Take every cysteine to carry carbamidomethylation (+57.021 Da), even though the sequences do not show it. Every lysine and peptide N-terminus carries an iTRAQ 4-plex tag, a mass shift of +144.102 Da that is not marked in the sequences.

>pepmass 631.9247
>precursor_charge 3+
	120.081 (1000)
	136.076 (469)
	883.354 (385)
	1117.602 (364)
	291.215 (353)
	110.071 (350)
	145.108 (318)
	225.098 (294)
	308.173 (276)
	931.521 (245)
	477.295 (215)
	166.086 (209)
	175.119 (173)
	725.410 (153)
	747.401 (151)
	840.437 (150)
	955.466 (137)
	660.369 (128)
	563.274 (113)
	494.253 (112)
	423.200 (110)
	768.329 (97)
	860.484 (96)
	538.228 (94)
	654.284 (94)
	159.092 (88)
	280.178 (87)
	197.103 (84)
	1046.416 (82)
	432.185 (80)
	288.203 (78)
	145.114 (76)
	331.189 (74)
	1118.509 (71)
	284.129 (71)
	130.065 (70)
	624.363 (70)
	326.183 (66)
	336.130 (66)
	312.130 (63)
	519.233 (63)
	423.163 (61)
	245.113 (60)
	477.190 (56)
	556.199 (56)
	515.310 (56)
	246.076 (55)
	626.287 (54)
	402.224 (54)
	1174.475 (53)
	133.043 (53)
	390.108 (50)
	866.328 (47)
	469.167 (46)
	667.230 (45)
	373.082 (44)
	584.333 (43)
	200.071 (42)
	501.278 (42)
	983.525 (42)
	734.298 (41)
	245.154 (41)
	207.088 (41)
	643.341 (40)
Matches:
  YWCNDYQSHSENF (99%)
PTMs: only the fixed ones
Chemical formula: C81[13C]3H108N21[15N]O27S
Calculated monoisotopic mass: 1892.7546 Da
Error: -1.2 ppm
Matched intensity: 52%
Cleavages seen: 8 of 12
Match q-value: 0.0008
From protein: Lysozyme-like protein 6 (Lyzl6, Q9DA11)
Location: 81-93
Precursor neutral mass: 1892.752 Da
Order taken from the database: S8-N12
Peak annotations: 110.071: imm. H; 120.081: imm. F; 133.043: imm. C(cam); 136.076: imm. Y; 145.108: tag ion; 159.092: imm. W; 166.086: y1; 197.103: internal-SH-CO; 207.088: internal-SH-H2O; 225.098: internal-SH; 280.178: a1; 308.173: b1; 312.130: internal-SHS; 390.108: internal-CND; 494.253: b2; 626.287: a3; 654.284: b3; 734.298: b10-H2O^2+; 768.329: b4; 866.328: b5-NH3; 883.354: b5; 1046.416: b6; 1174.475: b7

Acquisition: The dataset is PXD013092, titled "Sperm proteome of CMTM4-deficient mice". The sample was prepared from Mus musculus. Sample conditions: material: sperm; itraq mix: Cmtm4 knockout and wild type. Proteolysis: trypsin. Run on Q Exactive.